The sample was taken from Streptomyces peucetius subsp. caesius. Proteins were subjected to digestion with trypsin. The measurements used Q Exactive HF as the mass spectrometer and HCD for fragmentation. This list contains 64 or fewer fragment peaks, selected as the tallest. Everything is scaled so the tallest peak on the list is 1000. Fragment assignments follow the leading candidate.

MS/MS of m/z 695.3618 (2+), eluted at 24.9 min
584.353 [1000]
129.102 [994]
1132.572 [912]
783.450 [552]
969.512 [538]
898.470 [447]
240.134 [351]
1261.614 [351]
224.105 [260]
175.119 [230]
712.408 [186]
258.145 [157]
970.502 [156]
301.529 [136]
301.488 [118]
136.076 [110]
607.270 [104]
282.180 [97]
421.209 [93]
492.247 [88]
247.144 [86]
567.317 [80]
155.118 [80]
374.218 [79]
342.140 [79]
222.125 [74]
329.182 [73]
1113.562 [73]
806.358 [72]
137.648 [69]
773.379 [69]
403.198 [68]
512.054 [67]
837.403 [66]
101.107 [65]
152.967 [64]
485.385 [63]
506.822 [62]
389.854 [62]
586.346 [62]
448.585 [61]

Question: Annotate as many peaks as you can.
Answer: 101.107 [a1], 136.076 [imm. Y], 175.119 [y1], 240.134 [b2-18], 258.145 [b2], 282.180 [int. PLA], 374.218 [y4], 403.198 [b3-18], 421.209 [b3], 492.247 [b4], 567.317 [y6-17], 584.353 [y6], 607.270 [b5], 712.408 [y7], 783.450 [y8], 806.358 [b7], 898.470 [y9], 969.512 [y10], 1132.572 [y11], 1261.614 [y12]

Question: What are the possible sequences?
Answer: KEYADAQPLAGAR
Est. probability: 0.99

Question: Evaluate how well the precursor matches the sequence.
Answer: The calculated m/z is 695.3597, so the error is +3.0 ppm.